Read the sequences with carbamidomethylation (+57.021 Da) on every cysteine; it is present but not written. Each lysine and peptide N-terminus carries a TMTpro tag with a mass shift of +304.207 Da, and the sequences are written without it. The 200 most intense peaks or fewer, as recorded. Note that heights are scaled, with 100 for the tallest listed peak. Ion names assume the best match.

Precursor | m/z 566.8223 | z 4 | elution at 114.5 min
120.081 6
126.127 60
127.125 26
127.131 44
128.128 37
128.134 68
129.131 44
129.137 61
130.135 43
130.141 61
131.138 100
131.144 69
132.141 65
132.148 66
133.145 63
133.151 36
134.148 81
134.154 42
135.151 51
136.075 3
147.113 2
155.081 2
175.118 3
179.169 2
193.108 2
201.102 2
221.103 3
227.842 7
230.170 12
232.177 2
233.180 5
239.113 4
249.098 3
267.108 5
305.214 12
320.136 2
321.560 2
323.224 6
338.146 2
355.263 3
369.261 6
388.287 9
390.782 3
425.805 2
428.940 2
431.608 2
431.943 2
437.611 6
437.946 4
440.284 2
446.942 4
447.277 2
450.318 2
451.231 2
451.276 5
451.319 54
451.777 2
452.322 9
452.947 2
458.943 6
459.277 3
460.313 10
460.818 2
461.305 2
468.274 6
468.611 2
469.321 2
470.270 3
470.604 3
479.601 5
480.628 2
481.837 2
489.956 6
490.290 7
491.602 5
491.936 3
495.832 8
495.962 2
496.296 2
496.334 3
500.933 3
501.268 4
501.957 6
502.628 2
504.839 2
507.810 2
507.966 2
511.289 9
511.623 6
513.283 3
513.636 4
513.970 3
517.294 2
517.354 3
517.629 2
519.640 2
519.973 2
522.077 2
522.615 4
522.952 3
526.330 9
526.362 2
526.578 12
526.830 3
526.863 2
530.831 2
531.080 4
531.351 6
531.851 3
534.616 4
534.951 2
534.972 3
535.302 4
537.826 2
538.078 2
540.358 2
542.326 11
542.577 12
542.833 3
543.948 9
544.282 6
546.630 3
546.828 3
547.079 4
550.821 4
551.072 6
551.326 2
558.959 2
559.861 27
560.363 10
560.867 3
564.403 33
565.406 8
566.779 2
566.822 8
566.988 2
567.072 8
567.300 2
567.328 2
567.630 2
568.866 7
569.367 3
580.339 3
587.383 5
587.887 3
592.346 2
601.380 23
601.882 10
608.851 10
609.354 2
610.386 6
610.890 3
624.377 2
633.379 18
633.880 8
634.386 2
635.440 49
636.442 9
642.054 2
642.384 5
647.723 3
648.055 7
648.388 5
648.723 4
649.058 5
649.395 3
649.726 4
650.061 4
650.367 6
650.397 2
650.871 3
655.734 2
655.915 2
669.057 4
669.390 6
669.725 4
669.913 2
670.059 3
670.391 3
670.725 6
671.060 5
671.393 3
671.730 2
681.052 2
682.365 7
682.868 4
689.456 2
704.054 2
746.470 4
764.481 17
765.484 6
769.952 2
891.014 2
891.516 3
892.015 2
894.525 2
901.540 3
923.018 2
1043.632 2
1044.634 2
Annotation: {"451.319": "y1", "564.403": "y2", "635.440": "y3", "764.481": "y4", "901.540": "y5", "451.276": "y5^2", "369.261": "b1^2", "425.805": "b2^2", "580.339": "b5^2", "608.851": "b6^2", "682.365": "b7^2", "500.933": "b8^3", "543.948": "b9^3", "746.470": "y4-H2O", "460.313": "b3-H3PO4^2", "495.832": "b4-H3PO4^2", "531.351": "b5-H3PO4^2", "559.861": "b6-H3PO4^2", "633.379": "b7-H3PO4^2", "542.326": "p-H3PO4^4", "550.821": "p-CH4SO^4", "566.822": "p^4", "239.113": "int(HE-CO)", "249.098": "int(HE-H2O)", "267.108": "int(HE)", "320.136": "int(HEA-H2O)", "338.146": "int(HEA)", "451.231": "int(HEAL)", "305.214": "cleaved tag", "126.127": "reporter", "127.125": "reporter", "127.131": "reporter", "128.128": "reporter", "128.134": "reporter", "129.131": "reporter", "129.137": "reporter", "130.135": "reporter", "130.141": "reporter", "131.138": "reporter", "131.144": "reporter", "132.141": "reporter", "132.148": "reporter", "133.145": "reporter", "133.151": "reporter", "134.148": "reporter", "134.154": "reporter", "135.151": "reporter", "451.777": "y5^2 isotope", "452.322": "y1 isotope", "460.818": "b3-H3PO4^2 isotope", "496.334": "b4-H3PO4^2 isotope", "501.268": "b8^3 isotope", "531.851": "b5-H3PO4^2 isotope", "542.577": "p-H3PO4^4 isotope", "542.833": "p-H3PO4^4 2nd isotope", "544.282": "b9^3 isotope", "551.072": "p-CH4SO^4 isotope", "551.326": "p-CH4SO^4 2nd isotope", "560.363": "b6-H3PO4^2 isotope", "560.867": "b6-H3PO4^2 2nd isotope", "565.406": "y2 isotope", "567.072": "p^4 isotope", "567.328": "p^4 2nd isotope", "609.354": "b6^2 isotope", "633.880": "b7-H3PO4^2 isotope", "634.386": "b7-H3PO4^2 2nd isotope", "636.442": "y3 isotope", "682.868": "b7^2 isotope", "765.484": "y4 isotope"}
Best hit: KLS[Phospho]AAGM[Oxidation]HEALK
Confidence in the match: 0.99
Modifications: phosphorylation on S3 and oxidation on M7
Elemental formula: C78[13C]21H170N19[15N]6O29PS
Matched intensity: 76%
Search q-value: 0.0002
From protein: 5-hydroxytryptamine receptor 7 (HTR7, P34969)
Location: 409-420
Taxon: Homo sapiens
Precursor neutral mass: 2263.260 Da
Residues the ladder does not order: S3-A5

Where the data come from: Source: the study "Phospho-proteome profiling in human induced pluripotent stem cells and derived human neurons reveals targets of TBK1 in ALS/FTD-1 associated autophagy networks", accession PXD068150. Sample: Homo sapiens. The protein sample was treated with trypsin for digestion. Which fragmentation method? HCD.